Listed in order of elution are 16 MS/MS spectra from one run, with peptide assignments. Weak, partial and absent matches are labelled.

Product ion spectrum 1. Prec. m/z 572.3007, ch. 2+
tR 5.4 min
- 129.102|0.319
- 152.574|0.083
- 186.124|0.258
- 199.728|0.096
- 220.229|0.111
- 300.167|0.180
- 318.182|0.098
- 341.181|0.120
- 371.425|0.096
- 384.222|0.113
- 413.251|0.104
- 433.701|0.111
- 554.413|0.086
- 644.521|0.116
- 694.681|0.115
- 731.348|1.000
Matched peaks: 731.348 y7 | 186.124 b2 +GK | 300.167 b3 +N | 413.251 b4 +L | 129.102 y1-H2O
Proposed peptides: {"GKNLPGQMGNK": "strong, 90%"}
Backbone bonds with an ion: 3 of 10
Measured neutral mass: 1142.587 Da

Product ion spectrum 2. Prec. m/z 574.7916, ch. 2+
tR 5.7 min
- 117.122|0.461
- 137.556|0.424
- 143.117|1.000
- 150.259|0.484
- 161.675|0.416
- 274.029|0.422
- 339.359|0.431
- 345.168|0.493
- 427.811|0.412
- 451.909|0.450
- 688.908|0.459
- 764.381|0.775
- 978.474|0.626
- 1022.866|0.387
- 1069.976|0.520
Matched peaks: 764.381 y7 | 978.474 y9 +DV | 143.117 a2
Proposed peptides: {"GIDVSDTKGEK": "weak, 60%"}
Measured neutral mass: 1147.569 Da

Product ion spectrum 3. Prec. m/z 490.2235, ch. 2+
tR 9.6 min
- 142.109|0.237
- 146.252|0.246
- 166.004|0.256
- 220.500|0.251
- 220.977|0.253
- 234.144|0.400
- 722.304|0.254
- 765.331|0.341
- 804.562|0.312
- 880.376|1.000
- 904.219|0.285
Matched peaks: 234.144 y2 +SK | 765.331 y6 | 880.376 y7 +D
Proposed peptides: {"VDEWTDSK": "moderate, 75%"}
Measured neutral mass: 978.432 Da

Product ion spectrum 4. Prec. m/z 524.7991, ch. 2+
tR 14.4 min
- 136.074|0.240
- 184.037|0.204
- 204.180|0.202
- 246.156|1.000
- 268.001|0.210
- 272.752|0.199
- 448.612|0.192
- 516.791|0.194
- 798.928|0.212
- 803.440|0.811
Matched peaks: 246.156 y2 +AR | 803.440 b7 | 136.074 Imm-Y
Proposed peptides: {"RLVYVGDAR": "weak, 45%"}
Measured neutral mass: 1047.584 Da

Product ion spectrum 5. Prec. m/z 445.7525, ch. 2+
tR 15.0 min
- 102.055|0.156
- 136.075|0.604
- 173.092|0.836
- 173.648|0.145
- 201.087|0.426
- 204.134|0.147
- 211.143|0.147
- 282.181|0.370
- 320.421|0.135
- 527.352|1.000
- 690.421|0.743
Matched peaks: 527.352 y5 | 690.421 y6 +Y | 201.087 b2 +AE | 173.092 a2 | 211.143 int PI | 282.181 int PIA | 102.055 Imm-E | 136.075 Imm-Y
Proposed peptides: {"AEYPIAVK": "strong, 90%"}
Backbone bonds with an ion: 2 of 7
Measured neutral mass: 889.490 Da

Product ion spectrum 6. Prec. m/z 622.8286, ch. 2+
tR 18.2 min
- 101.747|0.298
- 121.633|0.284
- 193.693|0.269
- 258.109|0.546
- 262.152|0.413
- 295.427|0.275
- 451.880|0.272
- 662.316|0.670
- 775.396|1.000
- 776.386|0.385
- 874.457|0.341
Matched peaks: 262.152 y2 +SR | 662.316 y6 | 775.396 y7 +I | 874.457 y8 +V | 258.109 b3 +GEA
Proposed peptides: {"GEALVISTPDSR": "strong, 90%"}
Backbone bonds with an ion: 5 of 11
Measured neutral mass: 1243.643 Da

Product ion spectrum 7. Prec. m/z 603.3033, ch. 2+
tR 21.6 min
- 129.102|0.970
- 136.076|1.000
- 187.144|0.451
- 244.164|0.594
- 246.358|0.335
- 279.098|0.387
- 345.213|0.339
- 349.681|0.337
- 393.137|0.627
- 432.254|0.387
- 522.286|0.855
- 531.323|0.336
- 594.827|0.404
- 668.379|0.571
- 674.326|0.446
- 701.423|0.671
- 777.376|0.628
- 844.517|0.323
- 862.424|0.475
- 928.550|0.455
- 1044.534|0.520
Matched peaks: none
Proposed peptides: unassigned
Measured neutral mass: 1204.592 Da

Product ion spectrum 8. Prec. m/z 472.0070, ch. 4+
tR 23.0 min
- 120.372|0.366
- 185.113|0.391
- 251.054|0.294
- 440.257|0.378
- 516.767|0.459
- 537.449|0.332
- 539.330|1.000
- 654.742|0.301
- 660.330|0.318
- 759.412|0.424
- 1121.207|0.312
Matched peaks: 185.113 y3++ +PPR | 440.257 y4 +A | 539.330 y5 +V | 516.767 b9++
Proposed peptides: {"GKYFAHTLNNTVVAPPR": "strong, 90%"}
Backbone bonds with an ion: 4 of 16
Measured neutral mass: 1883.999 Da

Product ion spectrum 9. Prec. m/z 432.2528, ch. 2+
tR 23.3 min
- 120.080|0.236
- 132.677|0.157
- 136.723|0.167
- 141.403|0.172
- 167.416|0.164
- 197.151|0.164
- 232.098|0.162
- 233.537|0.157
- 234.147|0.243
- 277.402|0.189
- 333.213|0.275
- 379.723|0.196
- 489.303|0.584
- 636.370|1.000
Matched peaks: 234.147 y2 +SK | 333.213 y3 +V | 489.303 y5 +GV | 636.370 y6 +F | 120.080 Imm-F
Proposed peptides: {"GGIFGVVSK": "very strong, 99%"}
Backbone bonds with an ion: 4 of 8
Measured neutral mass: 862.491 Da

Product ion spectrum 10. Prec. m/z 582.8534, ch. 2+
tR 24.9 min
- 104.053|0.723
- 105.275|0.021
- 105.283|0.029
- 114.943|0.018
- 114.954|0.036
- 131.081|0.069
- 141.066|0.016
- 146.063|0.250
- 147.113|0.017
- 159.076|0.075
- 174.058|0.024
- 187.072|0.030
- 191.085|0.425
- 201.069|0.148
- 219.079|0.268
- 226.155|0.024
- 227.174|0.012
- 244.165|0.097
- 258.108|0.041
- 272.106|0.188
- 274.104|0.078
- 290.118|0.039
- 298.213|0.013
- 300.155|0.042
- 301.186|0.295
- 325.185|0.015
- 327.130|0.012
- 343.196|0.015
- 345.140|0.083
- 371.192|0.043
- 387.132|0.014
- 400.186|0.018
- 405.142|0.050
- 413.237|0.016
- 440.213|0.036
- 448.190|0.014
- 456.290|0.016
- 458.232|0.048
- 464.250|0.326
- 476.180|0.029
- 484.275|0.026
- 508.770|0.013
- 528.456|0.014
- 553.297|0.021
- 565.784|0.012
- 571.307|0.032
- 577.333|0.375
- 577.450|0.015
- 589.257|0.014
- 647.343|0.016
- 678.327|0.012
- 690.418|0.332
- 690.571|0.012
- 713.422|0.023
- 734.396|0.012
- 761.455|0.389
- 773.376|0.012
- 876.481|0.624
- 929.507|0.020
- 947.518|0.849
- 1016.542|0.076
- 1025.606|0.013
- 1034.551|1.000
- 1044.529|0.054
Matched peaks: none
Proposed peptides: unknown
Measured neutral mass: 1163.692 Da
Seems to contain ions of: MSADAILYGPK (2+), giving 147.113 y1 | 219.079 b2 | 244.165 y2 | 290.118 b3 | 301.186 y3 | 405.142 b4 | 464.250 y4 | 476.180 b5 | 577.333 y5 | 690.418 y6 | 761.455 y7 | 876.481 y8 | 947.518 y9 | 1034.551 y10

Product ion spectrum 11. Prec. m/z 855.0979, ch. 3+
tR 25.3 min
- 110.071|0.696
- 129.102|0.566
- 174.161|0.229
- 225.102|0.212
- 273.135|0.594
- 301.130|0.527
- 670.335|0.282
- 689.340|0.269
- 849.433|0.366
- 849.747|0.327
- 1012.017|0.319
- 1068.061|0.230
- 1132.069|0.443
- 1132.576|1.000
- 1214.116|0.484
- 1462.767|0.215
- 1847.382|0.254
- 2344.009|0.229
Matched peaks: 689.340 y6 | 1068.061 y19++ | 1132.069 y21++ +GA | 301.130 b2 +HY | 670.335 b6 | 129.102 y1-H2O | 273.135 a2 | 849.433 parent-NH3+++ | 110.071 Imm-H | 1132.576 y21++ isotope
Proposed peptides: {"HYGALQGLNKAETAEKYGEEQVK": "weak, 60%"}
Measured neutral mass: 2562.272 Da

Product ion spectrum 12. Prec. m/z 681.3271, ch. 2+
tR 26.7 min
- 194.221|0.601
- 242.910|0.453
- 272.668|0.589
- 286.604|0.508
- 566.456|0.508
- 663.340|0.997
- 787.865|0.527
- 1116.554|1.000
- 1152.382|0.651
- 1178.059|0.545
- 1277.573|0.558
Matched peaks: 663.340 y5 | 1116.554 y9
Proposed peptides: {"NMPDQLPDIYR": "weak, 60%"}
Measured neutral mass: 1360.640 Da

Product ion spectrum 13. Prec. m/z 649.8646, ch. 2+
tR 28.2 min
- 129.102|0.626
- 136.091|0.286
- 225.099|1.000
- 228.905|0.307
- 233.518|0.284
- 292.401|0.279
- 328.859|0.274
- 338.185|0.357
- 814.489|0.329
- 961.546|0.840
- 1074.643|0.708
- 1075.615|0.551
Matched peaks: 814.489 y7 | 961.546 y8 +F | 1074.643 y9 +L | 225.099 b2 +SH | 338.185 b3 +L
Proposed peptides: {"SHLFEQVGLIR": "strong, 90%"}
Backbone bonds with an ion: 3 of 10
Measured neutral mass: 1297.715 Da

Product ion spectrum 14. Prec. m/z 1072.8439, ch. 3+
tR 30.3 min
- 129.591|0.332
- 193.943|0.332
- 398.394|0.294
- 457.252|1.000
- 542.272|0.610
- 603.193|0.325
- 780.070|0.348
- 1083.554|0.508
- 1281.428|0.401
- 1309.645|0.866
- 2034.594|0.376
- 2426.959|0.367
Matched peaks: 457.252 y4 | 1083.554 y10 | 542.272 y10++ | 1309.645 y12 +PE
Proposed peptides: {"EDAPVVSEIAEPAEAVANDPEPVEETAPQGR": "weak, 60%"}
Measured neutral mass: 3215.510 Da

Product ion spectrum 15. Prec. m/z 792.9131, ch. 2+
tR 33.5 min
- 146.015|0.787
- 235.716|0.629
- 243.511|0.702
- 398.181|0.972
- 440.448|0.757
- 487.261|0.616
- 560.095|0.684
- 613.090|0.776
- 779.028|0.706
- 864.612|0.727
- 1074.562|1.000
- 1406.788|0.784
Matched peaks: 487.261 y4 | 1074.562 y9 | 398.181 b3 +NPW
Proposed peptides: {"NPWIPVIYDSPQR": "strong, 90%"}
Backbone bonds with an ion: 3 of 12
Measured neutral mass: 1583.812 Da

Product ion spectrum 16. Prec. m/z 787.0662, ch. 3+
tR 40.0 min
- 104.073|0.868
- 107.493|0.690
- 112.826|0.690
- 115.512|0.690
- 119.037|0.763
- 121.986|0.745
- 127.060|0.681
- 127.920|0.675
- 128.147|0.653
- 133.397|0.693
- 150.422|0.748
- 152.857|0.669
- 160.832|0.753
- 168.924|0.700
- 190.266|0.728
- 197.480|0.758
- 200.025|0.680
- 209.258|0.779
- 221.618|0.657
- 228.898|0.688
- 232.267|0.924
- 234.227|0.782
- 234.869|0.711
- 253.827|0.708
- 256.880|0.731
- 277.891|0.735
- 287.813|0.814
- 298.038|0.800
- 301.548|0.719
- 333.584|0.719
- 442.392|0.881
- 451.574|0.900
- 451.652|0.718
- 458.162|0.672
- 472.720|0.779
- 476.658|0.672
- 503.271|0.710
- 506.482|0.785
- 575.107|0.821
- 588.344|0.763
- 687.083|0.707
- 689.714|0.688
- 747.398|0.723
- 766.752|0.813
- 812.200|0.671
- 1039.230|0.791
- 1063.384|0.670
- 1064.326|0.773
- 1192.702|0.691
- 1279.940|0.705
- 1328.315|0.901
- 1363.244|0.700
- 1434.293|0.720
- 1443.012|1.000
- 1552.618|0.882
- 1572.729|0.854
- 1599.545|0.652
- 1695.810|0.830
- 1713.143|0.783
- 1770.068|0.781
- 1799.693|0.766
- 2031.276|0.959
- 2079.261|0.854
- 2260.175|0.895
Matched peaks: none
Proposed peptides: no peptide assigned
Measured neutral mass: 2358.177 Da

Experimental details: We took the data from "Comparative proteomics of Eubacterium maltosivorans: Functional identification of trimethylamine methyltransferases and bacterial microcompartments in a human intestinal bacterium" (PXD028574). Organism: Eubacterium maltosivorans. Experimental condition: material: cells; medium: basal medium with 2.5 g/L peptone and 2.5 g/L yeast extract; time: late exponential phase. Proteins were cut into peptides with trypsin. For these measurements the instrument was Orbitrap Exploris 480 and fragmentation was done by HCD.